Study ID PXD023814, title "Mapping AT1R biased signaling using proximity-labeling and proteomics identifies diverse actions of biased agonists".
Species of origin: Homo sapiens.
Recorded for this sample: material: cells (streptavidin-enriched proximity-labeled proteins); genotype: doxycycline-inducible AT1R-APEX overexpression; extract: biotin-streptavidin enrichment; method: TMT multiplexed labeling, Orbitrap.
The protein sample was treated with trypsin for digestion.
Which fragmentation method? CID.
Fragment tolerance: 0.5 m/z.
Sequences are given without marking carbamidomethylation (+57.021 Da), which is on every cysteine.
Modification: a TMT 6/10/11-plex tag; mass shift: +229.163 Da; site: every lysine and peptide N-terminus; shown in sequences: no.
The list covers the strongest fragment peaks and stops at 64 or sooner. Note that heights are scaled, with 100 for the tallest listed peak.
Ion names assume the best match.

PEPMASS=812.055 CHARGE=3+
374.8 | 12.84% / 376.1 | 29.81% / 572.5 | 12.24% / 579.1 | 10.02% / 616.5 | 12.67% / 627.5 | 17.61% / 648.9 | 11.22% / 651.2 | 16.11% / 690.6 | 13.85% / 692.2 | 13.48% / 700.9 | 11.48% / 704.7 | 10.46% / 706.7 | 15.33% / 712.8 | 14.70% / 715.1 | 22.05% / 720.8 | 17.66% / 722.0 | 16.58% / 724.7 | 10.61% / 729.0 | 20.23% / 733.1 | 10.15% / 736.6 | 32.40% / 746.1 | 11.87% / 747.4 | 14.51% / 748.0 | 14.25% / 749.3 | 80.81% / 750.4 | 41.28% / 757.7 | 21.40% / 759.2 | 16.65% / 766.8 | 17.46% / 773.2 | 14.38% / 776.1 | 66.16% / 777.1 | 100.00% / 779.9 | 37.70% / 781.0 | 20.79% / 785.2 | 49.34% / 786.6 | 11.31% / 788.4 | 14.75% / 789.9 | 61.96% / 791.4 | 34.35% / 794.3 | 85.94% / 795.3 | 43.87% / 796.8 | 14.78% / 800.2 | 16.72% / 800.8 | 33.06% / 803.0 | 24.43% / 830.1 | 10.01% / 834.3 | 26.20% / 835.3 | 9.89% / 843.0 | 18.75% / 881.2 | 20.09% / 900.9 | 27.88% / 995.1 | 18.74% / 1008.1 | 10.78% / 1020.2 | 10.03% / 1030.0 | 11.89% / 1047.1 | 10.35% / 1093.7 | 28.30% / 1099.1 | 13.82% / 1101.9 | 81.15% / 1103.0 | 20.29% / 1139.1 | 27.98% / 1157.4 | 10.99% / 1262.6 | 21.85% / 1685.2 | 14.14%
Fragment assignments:
m/z 376.1: y_1 +K
m/z 749.3: y_4 +PEF
m/z 720.8: y_10 2+
m/z 777.1: y_11 2+ +N
m/z 1030.0: b_16 2+
m/z 834.3: b_13-H2O 2+
m/z 750.4: y_4 isotope
Best match: SQSTTFNPDDM(+15.99)SEPEFK
Assignment confidence: 0.90
Molecular formula: C99[13C]8H162N22[15N]2O38S
Theoretical neutral mass: 2433.1412 Da
Explained intensity: 20%
Cleavages seen: 4 of 16
Protein match: Liprin-beta-1 (PPFIBP1, Q86W92)
Protein positions: 599-615
Residues whose order the peaks leave open: S1-F6, P8-E13, P14-F16